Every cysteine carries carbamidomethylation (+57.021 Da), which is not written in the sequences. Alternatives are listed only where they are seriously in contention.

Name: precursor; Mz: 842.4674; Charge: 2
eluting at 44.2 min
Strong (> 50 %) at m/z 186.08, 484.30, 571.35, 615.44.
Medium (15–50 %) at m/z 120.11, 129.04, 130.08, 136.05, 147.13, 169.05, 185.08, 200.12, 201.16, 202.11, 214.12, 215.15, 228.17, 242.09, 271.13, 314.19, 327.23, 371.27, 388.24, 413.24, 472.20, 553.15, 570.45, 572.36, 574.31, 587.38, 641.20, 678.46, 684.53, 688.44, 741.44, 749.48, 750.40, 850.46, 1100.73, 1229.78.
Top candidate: NVLQEGQEVIVQISK 99%
Mods: none; Formula: C73H126N20O25; Error: -0.0 ppm; Bonds covered: 7 of 14; Observed mass: 1682.920 Da
Annotated peaks:
y11 2+	615.44
a2	186.08
b2	214.12
y1-H2O	129.04
y1	147.13
y11	1229.78
y10	1100.73
b6	641.20
a7	741.44
y5	574.31
b3	327.23

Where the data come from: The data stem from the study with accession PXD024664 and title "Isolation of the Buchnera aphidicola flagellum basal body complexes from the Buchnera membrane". Organism: Buchnera aphidicola str. APS (Acyrthosiphon pisum). Experimental condition: strain: APS (symbiont of Acyrthosiphon pisum); material: Buchnera cells isolated from pea aphids; host: Acyrthosiphon pisum line LSR1, 4th instar. enzyme=trypsin. Mass spectrometer used: Orbitrap Fusion. Fragments were measured at unit resolution, so match them within 0.5 m/z.